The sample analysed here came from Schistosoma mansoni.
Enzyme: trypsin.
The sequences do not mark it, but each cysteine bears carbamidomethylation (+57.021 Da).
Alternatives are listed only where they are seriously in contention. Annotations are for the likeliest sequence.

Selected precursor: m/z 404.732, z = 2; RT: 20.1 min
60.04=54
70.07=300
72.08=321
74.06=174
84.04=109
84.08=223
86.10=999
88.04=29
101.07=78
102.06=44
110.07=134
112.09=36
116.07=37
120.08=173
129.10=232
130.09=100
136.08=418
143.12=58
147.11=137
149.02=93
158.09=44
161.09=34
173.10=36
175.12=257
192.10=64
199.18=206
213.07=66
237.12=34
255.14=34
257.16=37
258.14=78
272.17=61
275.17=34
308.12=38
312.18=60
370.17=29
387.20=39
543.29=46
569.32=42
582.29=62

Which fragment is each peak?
{"y1+": 147.11, "y2+": 275.17, "y5+": 582.29, "y1-H2O+": 129.10, "y1-NH3+": 130.09, "y2-H2O+": 257.16, "y2-NH3+": 258.14, "a2+": 199.18, "int(SGY)": 308.12, "immonium S": 60.04, "immonium Q-NH3": 84.04, "immonium K-NH3": 84.08, "immonium L/I": 86.10, "immonium Q": 101.07, "immonium Y": 136.08}

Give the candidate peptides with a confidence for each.
LISGYQK
Posterior probability: 0.95
Alternatives: none found

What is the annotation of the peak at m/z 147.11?
At m/z 147.11: y1+, corresponding to the last residue (K), charge 1+.

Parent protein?
N-acetylglucosamine-6-phosphate deacetylase (G4LVB5), residues 122 to 128.